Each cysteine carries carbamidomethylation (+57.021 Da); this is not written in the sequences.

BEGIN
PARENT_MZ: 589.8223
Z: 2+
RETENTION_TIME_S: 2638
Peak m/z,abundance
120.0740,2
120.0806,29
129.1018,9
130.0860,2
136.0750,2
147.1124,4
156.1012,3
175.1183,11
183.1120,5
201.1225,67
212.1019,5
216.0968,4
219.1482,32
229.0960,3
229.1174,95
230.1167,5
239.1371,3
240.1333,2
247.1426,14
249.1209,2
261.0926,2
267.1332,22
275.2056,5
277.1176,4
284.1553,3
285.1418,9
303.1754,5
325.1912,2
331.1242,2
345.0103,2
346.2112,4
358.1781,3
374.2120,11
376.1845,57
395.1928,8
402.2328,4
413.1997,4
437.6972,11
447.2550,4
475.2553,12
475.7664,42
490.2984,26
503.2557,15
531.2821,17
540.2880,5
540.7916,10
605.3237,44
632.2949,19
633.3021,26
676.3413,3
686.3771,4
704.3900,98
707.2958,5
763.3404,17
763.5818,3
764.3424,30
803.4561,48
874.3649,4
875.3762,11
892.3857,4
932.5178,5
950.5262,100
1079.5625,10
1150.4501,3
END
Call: VEFVVDSQKK (99%)
Monoisotopic mass: 1177.6343 Da | Mass error: -3.6 ppm | Cleavages seen: 8 of 9 | Protein match: Outer kinetochore KNL1 complex subunit ZWINT (ZWINT, O95229) | Location: 40-49 | Taxon: Homo sapiens | Measured neutral mass: 1177.630 Da | Residues whose order the peaks leave open: S7-Q8
Matched peaks: 147.1124: y(1); 275.2056: y(2); 490.2984: y(4); 605.3237: y(5); 704.3900: y(6); 803.4561: y(7); 402.2328: y(7)++; 950.5262: y(8); 475.7664: y(8)++; 1079.5625: y(9); 540.2880: y(9)++; 229.1174: b(2); 376.1845: b(3); 475.2553: b(4); 129.1018: y(1)-H2O; 130.0860: y(1)-NH3; 686.3771: y(6)-H2O; 932.5178: y(8)-H2O; 531.2821: y(9)-H2O++; 358.1781: b(3)-H2O; 201.1225: a(2); 447.2550: a(4); 216.0968: internal-SQ; 219.1482: internal-FV-CO; 247.1426: internal-FV; 249.1209: internal-EF-CO; 277.1176: internal-EF; 331.1242: internal-DSQ; 346.2112: internal-FVV; 120.0806: immonium F

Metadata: The origin of the sample is Homo sapiens. The fragments were produced by HCD.